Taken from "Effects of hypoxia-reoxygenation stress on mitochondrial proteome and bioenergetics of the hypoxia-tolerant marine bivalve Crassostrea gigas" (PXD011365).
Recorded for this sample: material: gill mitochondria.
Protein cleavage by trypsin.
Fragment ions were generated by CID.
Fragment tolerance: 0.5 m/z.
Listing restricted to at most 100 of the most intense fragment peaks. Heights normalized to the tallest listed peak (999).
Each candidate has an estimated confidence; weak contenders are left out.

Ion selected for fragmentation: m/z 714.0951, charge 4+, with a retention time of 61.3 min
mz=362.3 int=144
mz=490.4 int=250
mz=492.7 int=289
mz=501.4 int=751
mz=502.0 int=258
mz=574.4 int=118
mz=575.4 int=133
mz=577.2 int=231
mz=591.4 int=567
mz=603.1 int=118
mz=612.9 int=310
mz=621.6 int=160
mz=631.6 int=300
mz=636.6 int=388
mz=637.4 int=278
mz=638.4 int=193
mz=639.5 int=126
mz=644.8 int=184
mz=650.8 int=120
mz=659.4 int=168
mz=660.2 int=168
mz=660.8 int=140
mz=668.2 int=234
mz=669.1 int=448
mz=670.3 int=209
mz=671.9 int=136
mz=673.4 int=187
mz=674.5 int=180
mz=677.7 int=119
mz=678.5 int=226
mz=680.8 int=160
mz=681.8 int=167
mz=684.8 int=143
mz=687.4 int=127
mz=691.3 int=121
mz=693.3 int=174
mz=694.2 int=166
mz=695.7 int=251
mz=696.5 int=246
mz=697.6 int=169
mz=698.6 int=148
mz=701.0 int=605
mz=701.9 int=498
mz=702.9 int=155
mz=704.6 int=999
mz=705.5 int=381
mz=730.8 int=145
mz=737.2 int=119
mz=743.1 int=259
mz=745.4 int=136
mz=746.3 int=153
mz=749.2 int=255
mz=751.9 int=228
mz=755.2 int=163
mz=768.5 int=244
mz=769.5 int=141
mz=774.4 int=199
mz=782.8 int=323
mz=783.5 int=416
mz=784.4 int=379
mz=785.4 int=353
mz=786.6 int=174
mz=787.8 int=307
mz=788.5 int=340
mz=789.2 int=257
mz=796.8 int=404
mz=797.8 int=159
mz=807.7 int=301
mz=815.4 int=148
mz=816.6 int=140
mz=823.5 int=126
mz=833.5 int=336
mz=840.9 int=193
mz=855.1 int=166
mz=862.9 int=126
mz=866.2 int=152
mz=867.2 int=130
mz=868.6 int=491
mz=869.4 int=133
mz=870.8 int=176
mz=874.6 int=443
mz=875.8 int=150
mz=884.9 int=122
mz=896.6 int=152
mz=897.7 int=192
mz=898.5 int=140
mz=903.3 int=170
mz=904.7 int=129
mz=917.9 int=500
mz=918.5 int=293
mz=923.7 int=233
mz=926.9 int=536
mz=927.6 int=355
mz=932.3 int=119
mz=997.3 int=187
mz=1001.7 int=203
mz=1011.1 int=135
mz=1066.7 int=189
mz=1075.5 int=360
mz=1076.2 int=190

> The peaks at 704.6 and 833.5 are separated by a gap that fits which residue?
Between the peaks lies a gap of 128.9, matching glutamate (E), for which the residue mass is 129.0.

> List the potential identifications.
TMTVDVDSSYAHALTPYPAEITQSQK 99%

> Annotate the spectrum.
y6	704.6
y5	591.4
b17++	926.9
y18+++	669.1
y24+++	874.6
b15++	796.8
y6 iso1	705.5
b20++	1075.5
y7	833.5
y11++	631.6
y4	490.4
y9	1001.7
y3	362.3
b19++	1011.1
y8	904.7

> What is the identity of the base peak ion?
m/z 704.6 represents y6, namely the last 6 residues (ITQSQK), charge 1+.

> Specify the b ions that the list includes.
b15, b17, b19 and b20.

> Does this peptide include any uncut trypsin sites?
No site was missed.

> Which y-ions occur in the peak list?
y3, y4, y5, y6, y7, y8, y9, y11, y18 and y24.